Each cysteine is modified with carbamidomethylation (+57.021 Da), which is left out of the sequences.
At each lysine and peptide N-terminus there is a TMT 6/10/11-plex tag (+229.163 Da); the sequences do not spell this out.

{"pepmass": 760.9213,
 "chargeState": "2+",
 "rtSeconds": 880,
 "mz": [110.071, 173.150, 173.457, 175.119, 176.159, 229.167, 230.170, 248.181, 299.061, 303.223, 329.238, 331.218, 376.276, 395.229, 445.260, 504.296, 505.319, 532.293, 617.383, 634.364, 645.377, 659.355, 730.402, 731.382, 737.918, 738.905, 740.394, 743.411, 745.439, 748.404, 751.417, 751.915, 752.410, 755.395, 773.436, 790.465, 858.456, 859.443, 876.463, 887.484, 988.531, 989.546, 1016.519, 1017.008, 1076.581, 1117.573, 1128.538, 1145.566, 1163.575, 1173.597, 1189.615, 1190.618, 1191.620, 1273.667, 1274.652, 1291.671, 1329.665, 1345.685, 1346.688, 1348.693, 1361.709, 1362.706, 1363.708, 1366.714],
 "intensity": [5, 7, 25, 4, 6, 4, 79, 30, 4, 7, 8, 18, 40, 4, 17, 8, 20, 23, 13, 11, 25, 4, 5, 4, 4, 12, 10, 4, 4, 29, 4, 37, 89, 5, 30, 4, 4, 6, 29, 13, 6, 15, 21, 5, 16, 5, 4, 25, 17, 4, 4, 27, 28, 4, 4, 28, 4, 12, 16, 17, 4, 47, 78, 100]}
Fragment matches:
376.276,y1 +K
505.319,y2 +E
634.364,y3 +E
748.404,y4 +N
876.463,y5 +Q
989.546,y6 +L
1076.581,y7 +S
1190.618,y8 +N
331.218,b1 +T
445.260,b2 +N
532.293,b3 +S
645.377,b4 +L
773.436,b5 +Q
887.484,b6 +N
1016.519,b7 +E
1145.566,b8 +E
731.382,y4-17
858.456,y5-18
859.443,y5-17
1173.597,y8-17
1128.538,b8-17
303.223,a1
504.296,a3
617.383,a4
745.439,a5
988.531,a7
1117.573,a8
751.915,prec-18^2
752.410,prec-17^2
230.170,whole tag
1191.620,y8 M+1
Ranked matches: {"TNSLQNEEK": "99%"}
Mods: only the fixed ones; Chemical formula: C58[13C]8H111N15[15N]2O23; Calculated mass: 1519.8248 Da; Error: +2.1 ppm; Share of listed intensity explained: 57%; Backbone bonds with an ion: 8 of 8; Protein match: Sperm surface protein Sp17 (SPA17, Q15506); Precursor neutral mass: 1519.828 Da; Order not fixed by the main ion series: none

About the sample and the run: Taxon: Homo sapiens. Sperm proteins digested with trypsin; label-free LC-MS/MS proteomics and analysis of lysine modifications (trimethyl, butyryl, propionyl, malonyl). Conditions of this sample: material: sperm from semen; clinical group: normal. Protein cleavage by trypsin. Which instrument and fragmentation? Orbitrap Fusion and HCD.